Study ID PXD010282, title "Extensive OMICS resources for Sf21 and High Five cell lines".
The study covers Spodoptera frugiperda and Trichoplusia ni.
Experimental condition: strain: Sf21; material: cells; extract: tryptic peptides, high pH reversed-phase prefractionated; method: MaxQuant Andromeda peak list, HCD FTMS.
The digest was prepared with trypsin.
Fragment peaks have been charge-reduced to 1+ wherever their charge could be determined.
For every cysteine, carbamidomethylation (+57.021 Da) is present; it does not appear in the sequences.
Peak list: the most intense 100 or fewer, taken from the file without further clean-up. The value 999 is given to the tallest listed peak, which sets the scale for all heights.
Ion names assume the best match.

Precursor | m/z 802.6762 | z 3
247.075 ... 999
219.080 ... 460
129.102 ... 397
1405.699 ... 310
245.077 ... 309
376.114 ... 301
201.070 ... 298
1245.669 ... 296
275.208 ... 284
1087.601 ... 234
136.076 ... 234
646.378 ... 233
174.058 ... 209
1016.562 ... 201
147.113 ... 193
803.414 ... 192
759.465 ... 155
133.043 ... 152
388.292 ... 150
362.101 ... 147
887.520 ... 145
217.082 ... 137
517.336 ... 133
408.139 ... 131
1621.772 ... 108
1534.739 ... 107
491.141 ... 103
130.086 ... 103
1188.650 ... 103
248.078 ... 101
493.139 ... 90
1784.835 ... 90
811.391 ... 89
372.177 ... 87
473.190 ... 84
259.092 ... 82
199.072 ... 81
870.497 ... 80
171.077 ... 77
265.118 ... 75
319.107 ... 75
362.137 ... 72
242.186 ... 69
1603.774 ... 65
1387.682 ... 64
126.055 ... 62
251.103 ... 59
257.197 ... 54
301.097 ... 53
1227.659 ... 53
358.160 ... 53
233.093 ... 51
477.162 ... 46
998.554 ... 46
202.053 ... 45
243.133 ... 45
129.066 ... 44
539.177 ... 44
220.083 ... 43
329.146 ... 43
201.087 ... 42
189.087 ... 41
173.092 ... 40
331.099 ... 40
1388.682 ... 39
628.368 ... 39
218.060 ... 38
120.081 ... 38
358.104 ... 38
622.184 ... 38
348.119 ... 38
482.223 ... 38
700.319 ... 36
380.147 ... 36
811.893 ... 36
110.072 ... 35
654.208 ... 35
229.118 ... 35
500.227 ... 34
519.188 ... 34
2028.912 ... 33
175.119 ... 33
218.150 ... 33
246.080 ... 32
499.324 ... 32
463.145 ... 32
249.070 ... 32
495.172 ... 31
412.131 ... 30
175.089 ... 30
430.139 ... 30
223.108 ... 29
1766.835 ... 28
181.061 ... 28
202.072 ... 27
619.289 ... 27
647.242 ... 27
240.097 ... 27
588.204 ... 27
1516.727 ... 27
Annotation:
ion	m/z
y1 +K	147.113
y2 +K	275.208
y3 +I	388.292
y4 +E	517.336
y5 +E	646.378
y6 +I	759.465
y7 +Q	887.520
y8 +E	1016.562
y9 +A	1087.601
y10 +T	1188.650
y11 +G	1245.669
y12 +C	1405.699
y13 +E	1534.739
y14 +S	1621.772
y14²⁺	811.391
y15 +Y	1784.835
y17 +DE	2028.912
b2 +MD	247.075
b4 +MD	493.139
b5 +E	622.184
y1-H2O	129.102
y1-NH3	130.086
y2-H2O	257.197
y4-H2O	499.324
y5-H2O	628.368
y7-NH3	870.497
y8-H2O	998.554
y11-H2O	1227.659
y12-H2O	1387.682
y13-H2O	1516.727
y14-H2O	1603.774
y15-H2O	1766.835
a2	219.080
int(TA)	173.092
int(SE-CO)	189.087
int(SE-H2O)	199.072
int(AE)	201.087
int(SE)	217.082
int(CG)	218.060
int(YS-CO)	223.108
int(YS-H2O)	233.093
int(IK)	242.186
int(IE)	243.133
int(DE)	245.077
int(YS)	251.103
int(EE)	259.092
int(CGT-H2O)	301.097
int(CGT)	319.107
int(AEQ)	329.146
int(DMD)	362.101
int(EYS-H2O)	362.137
int(IEE)	372.177
int(EYS)	380.147
int(DEY)	408.139
int(DMDE)	491.141
int(DEYS)	495.172
int(MDEY)	539.177
imm(C(cam))	133.043
imm(Y)	136.076
a2 13C	220.083
int(DE) 13C	246.080
b2 13C	248.078
y14²⁺ 13C	811.893
y12-H2O 13C	1388.682
Potential peptides:
#1 MDMDEYSECGTAEQIEEIKK [99%]
Calculated monoisotopic mass: 2405.0073 Da
Explained intensity: 78%
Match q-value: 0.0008
Stretches of unproven order: M1-D2